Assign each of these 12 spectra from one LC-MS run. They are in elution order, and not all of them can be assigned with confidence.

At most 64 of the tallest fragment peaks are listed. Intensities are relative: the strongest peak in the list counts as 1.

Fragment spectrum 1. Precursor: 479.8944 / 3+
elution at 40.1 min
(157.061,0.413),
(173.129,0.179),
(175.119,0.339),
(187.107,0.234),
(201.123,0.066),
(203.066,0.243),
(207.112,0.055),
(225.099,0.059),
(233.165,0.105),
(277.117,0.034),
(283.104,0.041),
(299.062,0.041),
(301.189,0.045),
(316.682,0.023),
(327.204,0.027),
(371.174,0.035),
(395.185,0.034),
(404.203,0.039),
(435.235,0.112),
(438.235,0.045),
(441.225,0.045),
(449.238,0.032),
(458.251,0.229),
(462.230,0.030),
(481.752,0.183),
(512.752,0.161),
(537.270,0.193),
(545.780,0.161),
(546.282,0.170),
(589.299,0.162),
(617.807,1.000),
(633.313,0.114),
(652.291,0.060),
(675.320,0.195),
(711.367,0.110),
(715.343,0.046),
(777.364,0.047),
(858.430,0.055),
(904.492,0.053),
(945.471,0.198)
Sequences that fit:
1. SDGSQSFNRPWR as its M+1 isotope, 99%
Modifications: none
Formula: C61H89N21O20
Intensity explained: 61%
Cleavages seen: 8 of 11
Protein match: Fibrinogen-like protein 1 (fgl1, A0A1S3SVF8)
Position in protein: 124-135
Fragment assignments:
mz,ion
175.119,y1 +R
458.251,y3 +PW
438.235,y6++ +FNR
481.752,y7++ +S
545.780,y8++ +Q
589.299,y9++ +S
617.807,y10++ +G
675.320,y11++ +D
203.066,b2 +SD
441.225,y3-NH3
711.367,y5-NH3
858.430,y6-NH3
945.471,y7-NH3
537.270,y8-NH3++
546.282,y8++ M+1

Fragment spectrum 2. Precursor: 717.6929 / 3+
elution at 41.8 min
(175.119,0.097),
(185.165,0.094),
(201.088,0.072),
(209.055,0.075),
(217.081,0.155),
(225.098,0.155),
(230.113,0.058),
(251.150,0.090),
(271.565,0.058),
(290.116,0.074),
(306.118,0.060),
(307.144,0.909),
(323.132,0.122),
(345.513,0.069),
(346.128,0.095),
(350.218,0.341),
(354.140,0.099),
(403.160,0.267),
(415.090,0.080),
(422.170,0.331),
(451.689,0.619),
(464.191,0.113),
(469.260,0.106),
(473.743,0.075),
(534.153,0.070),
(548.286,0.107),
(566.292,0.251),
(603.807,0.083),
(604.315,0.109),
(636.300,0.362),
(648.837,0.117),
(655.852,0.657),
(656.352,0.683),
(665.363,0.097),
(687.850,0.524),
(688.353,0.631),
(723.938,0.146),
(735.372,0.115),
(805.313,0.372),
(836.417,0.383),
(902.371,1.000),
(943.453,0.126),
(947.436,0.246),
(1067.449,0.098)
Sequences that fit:
1. VLHSEVYN(deam)NKQTVTIDC(cam)K as its M+2 isotope, 85%
Modifications: deamidation on N8 and carbamidomethylation on C17
Formula: C92H149N25O32S
Intensity explained: 32%
Cleavages seen: 9 of 17
Protein match: Complement factor H (LOC106595673, A0ABM3CBC1)
Position in protein: 532-549
Fragment assignments:
mz,ion
307.144,y2 +C(cam)K
422.170,y3 +D
636.300,y5 +TI
735.372,y6 +V
836.417,y7 +T
603.807,y10++ +NKQ
350.218,b3 +VLH
566.292,b5 +SE
665.363,b6 +V
943.453,b8 +YN(deam)
290.116,y2-NH3
548.286,b5-H2O
185.165,a2
354.140,HSE internal

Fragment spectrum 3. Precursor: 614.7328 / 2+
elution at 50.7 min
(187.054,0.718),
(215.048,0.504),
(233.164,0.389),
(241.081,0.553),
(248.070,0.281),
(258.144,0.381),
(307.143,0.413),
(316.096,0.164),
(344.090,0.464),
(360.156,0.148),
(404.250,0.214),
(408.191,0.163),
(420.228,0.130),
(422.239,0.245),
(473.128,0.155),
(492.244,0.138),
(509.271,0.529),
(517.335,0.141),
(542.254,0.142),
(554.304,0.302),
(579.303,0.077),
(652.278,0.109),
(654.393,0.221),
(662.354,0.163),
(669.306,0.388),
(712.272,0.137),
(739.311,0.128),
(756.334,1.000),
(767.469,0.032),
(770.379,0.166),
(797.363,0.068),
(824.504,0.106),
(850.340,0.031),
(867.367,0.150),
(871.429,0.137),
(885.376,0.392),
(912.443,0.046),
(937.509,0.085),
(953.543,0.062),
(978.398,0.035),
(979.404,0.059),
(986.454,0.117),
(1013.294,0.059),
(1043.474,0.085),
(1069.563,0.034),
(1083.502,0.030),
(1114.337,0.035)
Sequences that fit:
1. C(pyrocam)AEESC(cam)SFQK, 75%
Fragment assignments:
mz,ion
422.239,y3 +FQK
509.271,y4 +S
669.306,y5 +C(cam)
756.334,y6 +S
885.376,y7 +E
215.048,b2 +C(pyrocam)A
344.090,b3 +E
473.128,b4 +E
258.144,y2-NH3
492.244,y4-NH3
652.278,y5-NH3
739.311,y6-NH3
867.367,y7-H2O
187.054,a2
316.096,a3
248.070,SC(cam) internal

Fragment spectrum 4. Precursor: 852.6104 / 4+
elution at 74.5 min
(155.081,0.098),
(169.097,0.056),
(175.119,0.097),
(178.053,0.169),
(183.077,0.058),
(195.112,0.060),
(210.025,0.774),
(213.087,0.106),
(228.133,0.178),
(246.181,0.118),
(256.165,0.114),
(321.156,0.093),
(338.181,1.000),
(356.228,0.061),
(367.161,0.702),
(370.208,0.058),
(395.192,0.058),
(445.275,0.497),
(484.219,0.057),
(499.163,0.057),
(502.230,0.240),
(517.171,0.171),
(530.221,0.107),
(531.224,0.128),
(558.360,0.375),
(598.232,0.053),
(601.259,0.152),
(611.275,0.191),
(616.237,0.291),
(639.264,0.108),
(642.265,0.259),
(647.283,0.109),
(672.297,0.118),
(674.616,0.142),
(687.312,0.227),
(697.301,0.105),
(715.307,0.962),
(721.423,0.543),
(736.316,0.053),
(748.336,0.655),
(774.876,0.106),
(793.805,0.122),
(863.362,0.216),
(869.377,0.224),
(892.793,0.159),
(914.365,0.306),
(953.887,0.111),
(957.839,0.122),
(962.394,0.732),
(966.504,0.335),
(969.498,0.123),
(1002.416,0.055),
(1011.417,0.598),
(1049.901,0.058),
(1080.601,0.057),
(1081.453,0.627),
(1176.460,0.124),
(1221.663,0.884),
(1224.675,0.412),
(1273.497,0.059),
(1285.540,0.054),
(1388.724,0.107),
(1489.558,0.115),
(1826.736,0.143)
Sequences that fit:
1. VPSC(cam)GDVPGPDYAAPPPAEEDC(cam)YVDHGTDYR as its M+1 isotope, 90%
Modifications: carbamidomethylation on C4 and carbamidomethylation on C22
Formula: C146H208N38O53S2
Intensity explained: 48%
Cleavages seen: 11 of 30
Protein match: Plasminogen (LOC106571394, A0A1S3MAB2)
Position in protein: 349-379
Fragment assignments:
mz,ion
175.119,y1 +R
338.181,y2 +Y
611.275,y5 +GTD
748.336,y6 +H
863.362,y7 +D
1826.736,y15
962.394,y16++ +P
616.237,b6
715.307,b7 +V
869.377,b9 +PG
1081.453,b11 +PD
321.156,y2-NH3
953.887,y16-NH3++
1002.416,y17-NH3++
598.232,b6-H2O
697.301,b7-H2O
256.165,a3
687.312,a7
367.161,PGPD internal
395.192,PPAE internal
517.171,PSC(cam)GD internal
530.221,PGPDY internal
601.259,PGPDYA internal
639.264,PPAEED internal
531.224,PGPDY internal M+1

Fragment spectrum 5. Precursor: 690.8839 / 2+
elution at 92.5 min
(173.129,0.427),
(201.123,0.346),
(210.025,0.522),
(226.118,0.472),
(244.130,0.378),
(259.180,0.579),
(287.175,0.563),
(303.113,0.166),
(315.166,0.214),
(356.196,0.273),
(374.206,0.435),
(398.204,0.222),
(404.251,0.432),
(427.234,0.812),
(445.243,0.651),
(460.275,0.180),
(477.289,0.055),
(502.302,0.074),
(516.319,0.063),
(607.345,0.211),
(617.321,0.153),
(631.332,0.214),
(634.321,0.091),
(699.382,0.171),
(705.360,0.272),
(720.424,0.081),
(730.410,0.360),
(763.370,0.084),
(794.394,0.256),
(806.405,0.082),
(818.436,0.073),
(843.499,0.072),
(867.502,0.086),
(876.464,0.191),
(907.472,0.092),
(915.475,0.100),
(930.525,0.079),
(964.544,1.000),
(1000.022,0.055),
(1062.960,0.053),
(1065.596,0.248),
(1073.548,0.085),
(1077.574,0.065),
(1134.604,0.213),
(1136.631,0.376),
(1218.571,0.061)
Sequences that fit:
1. DKATPFLFEALK as its M+1 isotope, 99%
Modifications: none
Formula: C66H102N14O18
Intensity explained: 39%
Cleavages seen: 8 of 11
Protein match: GDH/6PGL endoplasmic bifunctional protein (LOC106582765, A0A1S3P282)
Position in protein: 79-90
Fragment assignments:
mz,ion
460.275,y4
607.345,y5 +F
720.424,y6 +L
867.502,y7 +F
964.544,y8 +P
1065.596,y9 +T
1136.631,y10 +A
244.130,b2 +DK
315.166,b3 +A
617.321,b11++
226.118,b2-H2O
398.204,b4-H2O
287.175,a3
634.321,PFLFE internal
705.360,PFLFEA internal

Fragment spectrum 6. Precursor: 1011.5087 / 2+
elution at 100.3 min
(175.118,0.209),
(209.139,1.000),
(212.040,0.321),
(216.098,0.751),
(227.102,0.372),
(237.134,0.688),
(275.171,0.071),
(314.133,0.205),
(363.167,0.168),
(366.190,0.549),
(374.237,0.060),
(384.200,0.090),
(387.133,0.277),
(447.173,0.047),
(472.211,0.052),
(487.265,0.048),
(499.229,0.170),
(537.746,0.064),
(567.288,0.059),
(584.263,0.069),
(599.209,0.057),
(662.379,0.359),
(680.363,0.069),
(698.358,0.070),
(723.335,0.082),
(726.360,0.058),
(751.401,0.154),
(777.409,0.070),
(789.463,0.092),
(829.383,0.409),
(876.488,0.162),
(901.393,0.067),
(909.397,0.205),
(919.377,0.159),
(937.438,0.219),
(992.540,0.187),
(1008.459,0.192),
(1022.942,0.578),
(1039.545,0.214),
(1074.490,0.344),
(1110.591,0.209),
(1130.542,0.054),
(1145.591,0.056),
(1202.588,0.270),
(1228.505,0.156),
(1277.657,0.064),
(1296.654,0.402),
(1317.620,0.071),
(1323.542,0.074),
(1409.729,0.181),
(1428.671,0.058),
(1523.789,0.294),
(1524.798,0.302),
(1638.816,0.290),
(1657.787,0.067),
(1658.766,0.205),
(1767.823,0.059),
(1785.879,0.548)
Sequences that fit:
1. HVFN(deam)NIGEAYSPVTGIFR, 98%
Modifications: deamidation on N4
Formula: C93H136N24O27
Intensity explained: 45%
Cleavages seen: 10 of 17
Fragment assignments:
mz,ion
175.118,y1 +R
789.463,y7
876.488,y8 +S
1039.545,y9 +Y
1110.591,y10 +A
1296.654,y12 +GE
1409.729,y13 +I
1523.789,y14 +N
1638.816,y15 +N(deam)
1785.879,y16 +F
237.134,b2 +HV
384.200,b3 +F
499.229,b4 +N(deam)
726.360,b6 +NI
366.190,b3-H2O
209.139,a2
698.358,a6
1524.798,y14 M+1

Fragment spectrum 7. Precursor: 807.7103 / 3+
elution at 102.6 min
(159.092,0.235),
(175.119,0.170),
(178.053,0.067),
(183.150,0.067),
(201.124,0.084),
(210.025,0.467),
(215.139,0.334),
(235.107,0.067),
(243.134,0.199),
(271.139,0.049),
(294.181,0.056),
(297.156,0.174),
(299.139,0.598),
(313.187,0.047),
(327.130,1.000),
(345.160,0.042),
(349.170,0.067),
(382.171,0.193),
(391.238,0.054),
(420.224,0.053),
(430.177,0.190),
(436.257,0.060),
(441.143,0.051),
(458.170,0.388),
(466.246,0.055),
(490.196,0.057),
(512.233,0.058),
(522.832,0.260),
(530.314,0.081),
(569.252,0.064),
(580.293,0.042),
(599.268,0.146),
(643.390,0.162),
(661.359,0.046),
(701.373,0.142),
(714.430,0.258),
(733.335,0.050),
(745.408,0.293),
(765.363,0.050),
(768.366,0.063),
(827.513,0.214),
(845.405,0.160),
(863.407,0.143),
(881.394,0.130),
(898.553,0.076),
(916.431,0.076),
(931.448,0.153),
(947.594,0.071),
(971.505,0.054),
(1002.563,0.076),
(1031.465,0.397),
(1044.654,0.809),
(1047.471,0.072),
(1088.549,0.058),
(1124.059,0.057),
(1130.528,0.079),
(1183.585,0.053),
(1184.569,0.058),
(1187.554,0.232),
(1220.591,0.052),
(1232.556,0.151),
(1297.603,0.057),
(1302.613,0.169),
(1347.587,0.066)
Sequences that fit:
1. YYYIAAVNIDWDYTSNGPHR as its M+3 isotope, 65%
2. YYYIAAVN(deam)IDWDYTSNGPHR as its M+2 isotope, 20%
The extra dalton could be deamidation or an isotope peak.
Protein match: ferroxidase (f5, A0A1S3NXF1)
Position in protein: 74-93
Fragment assignments for the first candidate:
mz,ion
175.119,y1 +R
466.246,y4 +GPH
580.293,y5 +N
768.366,y7 +TS
931.448,y8 +Y
1232.556,y10 +WD
1347.587,y11 +D
327.130,b2 +YY
490.196,b3 +Y
299.139,a2
159.092,Imm-W

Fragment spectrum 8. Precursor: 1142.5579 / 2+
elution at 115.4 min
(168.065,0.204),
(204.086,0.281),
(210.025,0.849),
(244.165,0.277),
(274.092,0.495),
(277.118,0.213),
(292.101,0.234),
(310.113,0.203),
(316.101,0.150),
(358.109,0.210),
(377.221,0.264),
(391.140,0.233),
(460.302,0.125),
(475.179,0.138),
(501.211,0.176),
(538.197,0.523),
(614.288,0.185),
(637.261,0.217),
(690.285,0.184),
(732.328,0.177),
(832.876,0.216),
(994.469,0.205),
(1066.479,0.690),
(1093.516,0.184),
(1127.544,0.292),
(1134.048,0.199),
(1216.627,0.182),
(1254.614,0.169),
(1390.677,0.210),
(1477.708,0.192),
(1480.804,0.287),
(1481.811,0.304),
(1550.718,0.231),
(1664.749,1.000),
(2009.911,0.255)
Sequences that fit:
1. C(cam)TFEVWSRPWLSDIQMVK as its M+2 isotope, 85%
Modifications: carbamidomethylation on C1
Formula: C104H156N26O28S2
Intensity explained: 33%
Cleavages seen: 5 of 17
Protein match: Cystatin (CYT, B5X5W9)
Position in protein: 110-127
Fragment assignments:
mz,ion
377.221,y3 +MVK
1216.627,y10
538.197,b4
637.261,b5 +V
1066.479,b8 +WSR
1664.749,b13
832.876,b13++
391.140,b3-H2O

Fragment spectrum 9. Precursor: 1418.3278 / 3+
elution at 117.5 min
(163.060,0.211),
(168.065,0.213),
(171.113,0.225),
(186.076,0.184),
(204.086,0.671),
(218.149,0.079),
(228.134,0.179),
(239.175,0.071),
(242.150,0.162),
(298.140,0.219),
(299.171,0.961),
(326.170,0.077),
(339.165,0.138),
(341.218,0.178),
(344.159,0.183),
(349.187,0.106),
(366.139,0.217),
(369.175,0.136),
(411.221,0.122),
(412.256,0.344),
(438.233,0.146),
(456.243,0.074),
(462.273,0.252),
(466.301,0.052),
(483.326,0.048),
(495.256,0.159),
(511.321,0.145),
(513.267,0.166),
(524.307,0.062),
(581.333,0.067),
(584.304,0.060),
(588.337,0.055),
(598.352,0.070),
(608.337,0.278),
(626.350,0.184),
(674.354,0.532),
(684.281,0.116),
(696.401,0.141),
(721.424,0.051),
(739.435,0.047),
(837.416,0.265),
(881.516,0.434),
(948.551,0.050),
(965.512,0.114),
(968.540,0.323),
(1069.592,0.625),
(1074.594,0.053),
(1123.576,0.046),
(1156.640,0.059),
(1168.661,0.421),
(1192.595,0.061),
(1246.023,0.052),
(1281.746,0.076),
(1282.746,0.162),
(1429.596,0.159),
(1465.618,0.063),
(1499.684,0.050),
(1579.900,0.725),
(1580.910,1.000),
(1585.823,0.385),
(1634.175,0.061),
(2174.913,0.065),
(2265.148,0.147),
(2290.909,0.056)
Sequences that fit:
1. DVIGGGLIQVQVQEPAEAAGDYC(cam)TSYTDC(cam)STKYPDLMAK as its M+2 isotope, 55%
Fragment assignments:
mz,ion
218.149,y2 +AK
349.187,y3 +M
462.273,y4 +L
674.354,y6 +PD
837.416,y7 +Y
965.512,y8 +K

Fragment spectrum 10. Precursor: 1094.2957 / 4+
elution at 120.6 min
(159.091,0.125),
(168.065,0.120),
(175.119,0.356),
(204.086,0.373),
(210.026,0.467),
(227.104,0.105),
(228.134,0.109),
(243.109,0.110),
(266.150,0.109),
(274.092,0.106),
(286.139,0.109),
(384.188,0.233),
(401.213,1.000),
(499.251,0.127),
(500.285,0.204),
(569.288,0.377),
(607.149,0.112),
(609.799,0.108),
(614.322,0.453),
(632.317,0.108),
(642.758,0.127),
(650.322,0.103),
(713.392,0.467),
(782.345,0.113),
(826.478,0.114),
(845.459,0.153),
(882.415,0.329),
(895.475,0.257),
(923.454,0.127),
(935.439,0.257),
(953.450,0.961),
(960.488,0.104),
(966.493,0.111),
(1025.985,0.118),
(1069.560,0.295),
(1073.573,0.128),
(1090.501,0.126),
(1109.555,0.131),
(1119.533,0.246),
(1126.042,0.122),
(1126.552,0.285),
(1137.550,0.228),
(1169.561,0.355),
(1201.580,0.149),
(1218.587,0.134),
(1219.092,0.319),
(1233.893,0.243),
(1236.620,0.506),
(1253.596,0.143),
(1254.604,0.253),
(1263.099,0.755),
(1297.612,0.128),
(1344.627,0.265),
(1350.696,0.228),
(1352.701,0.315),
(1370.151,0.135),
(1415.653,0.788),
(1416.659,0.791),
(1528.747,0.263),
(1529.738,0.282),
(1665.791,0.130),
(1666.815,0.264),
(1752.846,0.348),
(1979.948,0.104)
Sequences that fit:
1. KTFSWTMAPSVLGDLNVSVSAEAVQSHIAC(cam)DNEIVNVPER as its M+3 isotope, 90%
2. KTFSWTMAPSVLGDLN(deam)VSVSAEAVQSHIAC(cam)DNEIVNVPER as its M+2 isotope, 5%
The extra dalton could be deamidation or an isotope peak.
Modifications: carbamidomethylation on C30
Formula: C189H300N52O63S2
Intensity explained: 68%
Cleavages seen: 22 of 39
Fragment assignments for the first candidate:
mz,ion
175.119,y1 +R
401.213,y3 +PE
500.285,y4 +V
614.322,y5 +N
713.392,y6 +V
826.478,y7 +I
1069.560,y9 +NE
1344.627,y11 +C(cam)D
1415.653,y12 +A
1528.747,y13 +I
1665.791,y14 +H
1752.846,y15 +S
1979.948,y17 +VQ
1025.985,y18++ +A
1126.042,y20++ +AE
1169.561,y21++ +S
1219.092,y22++ +V
650.322,b5
882.415,b7 +TM
953.450,b8 +A
1137.550,b10 +PS
1236.620,b11 +V
384.188,y3-NH3
1253.596,y23-H2O++
632.317,b5-H2O
935.439,b8-H2O
1119.533,b10-H2O
1218.587,b11-H2O
609.799,b11-H2O++
227.104,PE internal
228.134,LN internal
286.139,LGD internal
569.288,PSVLGD internal
159.091,Imm-W
1126.552,y20++ M+1
1416.659,y12 M+1
1529.738,y13 M+1

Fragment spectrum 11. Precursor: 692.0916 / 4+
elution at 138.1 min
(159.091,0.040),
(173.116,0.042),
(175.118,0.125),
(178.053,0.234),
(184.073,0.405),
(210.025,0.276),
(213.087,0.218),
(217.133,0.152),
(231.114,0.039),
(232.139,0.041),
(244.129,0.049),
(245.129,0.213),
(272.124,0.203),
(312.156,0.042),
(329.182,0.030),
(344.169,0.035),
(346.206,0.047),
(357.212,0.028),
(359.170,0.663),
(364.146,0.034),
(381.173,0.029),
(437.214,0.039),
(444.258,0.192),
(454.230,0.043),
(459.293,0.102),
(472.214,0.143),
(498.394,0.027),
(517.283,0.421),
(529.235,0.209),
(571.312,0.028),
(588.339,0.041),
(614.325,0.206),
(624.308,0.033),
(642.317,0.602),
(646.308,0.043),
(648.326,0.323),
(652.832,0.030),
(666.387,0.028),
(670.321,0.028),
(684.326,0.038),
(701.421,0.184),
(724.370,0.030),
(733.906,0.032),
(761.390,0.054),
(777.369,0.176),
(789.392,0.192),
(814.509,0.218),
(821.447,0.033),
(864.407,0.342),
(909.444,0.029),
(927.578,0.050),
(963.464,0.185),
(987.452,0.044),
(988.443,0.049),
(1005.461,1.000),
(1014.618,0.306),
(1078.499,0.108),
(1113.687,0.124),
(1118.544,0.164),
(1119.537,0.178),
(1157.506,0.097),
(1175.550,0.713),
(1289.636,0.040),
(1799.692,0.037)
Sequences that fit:
1. RAEDGIFTDIPFNIPDVSEMGVWR as its M+1 isotope, 95%
Modifications: none
Formula: C124H186N32O38S
Intensity explained: 65%
Cleavages seen: 14 of 23
Protein match: Complement C4 (LOC106573398, A0ABM3EVL7)
Position in protein: 178-201
Fragment assignments:
mz,ion
175.118,y1 +R
517.283,y4 +GVW
648.326,y5 +M
777.369,y6 +E
864.407,y7 +S
963.464,y8 +V
1078.499,y9 +D
1175.550,y10 +P
472.214,b4
529.235,b5 +G
642.317,b6 +I
789.392,b7 +F
1005.461,b9 +TD
1118.544,b10 +I
344.169,y2-NH3
624.308,b6-H2O
987.452,b9-H2O
988.443,b9-NH3
614.325,a6
761.390,a7
213.087,PD internal
217.133,PF-CO internal
245.129,PF internal
312.156,PDV internal
359.170,PFN internal
364.146,FTD internal
159.091,Imm-W

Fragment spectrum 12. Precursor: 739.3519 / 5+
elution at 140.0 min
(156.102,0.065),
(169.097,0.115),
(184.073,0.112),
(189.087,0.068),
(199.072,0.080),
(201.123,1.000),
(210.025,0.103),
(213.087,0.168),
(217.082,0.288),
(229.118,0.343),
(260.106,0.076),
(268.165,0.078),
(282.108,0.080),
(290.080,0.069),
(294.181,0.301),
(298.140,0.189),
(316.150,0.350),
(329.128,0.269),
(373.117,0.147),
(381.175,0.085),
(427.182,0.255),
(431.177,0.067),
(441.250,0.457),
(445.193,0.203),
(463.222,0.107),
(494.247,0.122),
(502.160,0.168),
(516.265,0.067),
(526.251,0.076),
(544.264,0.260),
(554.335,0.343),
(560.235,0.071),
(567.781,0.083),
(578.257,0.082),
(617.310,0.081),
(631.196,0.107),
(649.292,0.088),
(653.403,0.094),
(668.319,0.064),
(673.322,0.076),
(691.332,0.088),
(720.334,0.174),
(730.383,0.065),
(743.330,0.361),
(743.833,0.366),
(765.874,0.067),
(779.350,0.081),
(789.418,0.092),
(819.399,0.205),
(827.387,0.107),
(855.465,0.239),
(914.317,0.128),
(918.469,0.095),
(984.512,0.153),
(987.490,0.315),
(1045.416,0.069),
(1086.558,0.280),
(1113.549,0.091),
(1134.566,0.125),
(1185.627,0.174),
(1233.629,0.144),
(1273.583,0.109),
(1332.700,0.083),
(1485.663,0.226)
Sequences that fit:
1. N(deam)IQLDFPGVPSHLDAAVEC(cam)PKGEC(cam)NSDSVLFFK as its M+1 isotope, 45%
2. NIQLDFPGVPSHLDAAVEC(cam)PKGEC(cam)N(deam)SDSVLFFK as its M+1 isotope, 5%
3. NIQLDFPGVPSHLDAAVEC(cam)PKGEC(cam)NSDSVLFFK as its M+2 isotope, 5%
The extra dalton could be deamidation or an isotope peak.
Fragment assignments for the first candidate:
mz,ion
294.181,y2 +FK
441.250,y3 +F
554.335,y4 +L
653.403,y5 +V
855.465,y7 +DS
765.874,y13++
229.118,b2 +N(deam)I
201.123,a2

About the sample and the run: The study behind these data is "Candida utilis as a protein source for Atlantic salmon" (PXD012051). The biological source of the sample is Salmo salar. Experimental condition: material: blood plasma. Protein cleavage by trypsin. Mass spectrometer: Q Exactive.